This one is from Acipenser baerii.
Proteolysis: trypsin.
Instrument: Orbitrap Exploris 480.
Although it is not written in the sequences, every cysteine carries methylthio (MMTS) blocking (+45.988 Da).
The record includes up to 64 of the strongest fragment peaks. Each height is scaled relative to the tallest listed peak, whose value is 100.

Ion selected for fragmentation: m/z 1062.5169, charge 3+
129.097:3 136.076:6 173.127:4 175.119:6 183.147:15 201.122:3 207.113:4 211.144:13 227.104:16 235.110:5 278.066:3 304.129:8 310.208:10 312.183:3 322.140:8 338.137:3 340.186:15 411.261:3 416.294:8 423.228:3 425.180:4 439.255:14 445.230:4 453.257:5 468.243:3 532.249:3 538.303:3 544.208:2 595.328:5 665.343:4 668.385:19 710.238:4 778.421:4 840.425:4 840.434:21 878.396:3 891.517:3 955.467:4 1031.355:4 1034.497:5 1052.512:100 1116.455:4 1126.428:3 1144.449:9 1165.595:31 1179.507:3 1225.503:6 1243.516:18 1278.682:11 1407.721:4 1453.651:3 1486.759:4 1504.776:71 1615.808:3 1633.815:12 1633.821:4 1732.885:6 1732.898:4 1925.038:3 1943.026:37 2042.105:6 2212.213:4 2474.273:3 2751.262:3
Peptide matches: {"YASICQM(ox)N(deam)GIVPIVEPEILPDGDHDLKR": "probable", "YASICQ(deam)M(ox)NGIVPIVEPEILPDGDHDLKR": "unlikely"}
Modified residues: oxidation on M7 and deamidation on N8 | Formula: C138H221N35O45S3 | Monoisotopic mass: 3184.5243 Da | Intensity explained: 85% | Cleavages seen: 19 of 27 | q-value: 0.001 | Measured neutral mass: 3184.529 Da
Interpreted peaks under the best match: 136.076 immonium Y; 173.127 int. SI-CO; 175.119 y1; 183.147 int. PI-CO; 201.122 int. SI; 207.113 a2; 211.144 int. PI; 227.104 int. EP; 235.110 b2; 278.066 int. CQ; 304.129 b3-H2O; 322.140 b3; 340.186 int. PEI; 416.294 y3; 439.255 int. PIVE; 668.385 y5; 840.434 y7; 955.467 y8; 1031.355 b9; 1034.497 y9-H2O; 1052.512 y9; 1116.455 a10; 1126.428 b10-H2O; 1144.449 b10; 1165.595 y10; 1225.503 b11-H2O; 1243.516 b11; 1278.682 y11; 1407.721 y12; 1453.651 b13; 1486.759 y13-H2O; 1504.776 y13; 1615.808 y14-H2O; 1633.815 y14; 1732.885 y15; 1943.026 y17; 2042.105 y18; 2212.213 y20; 2474.273 y22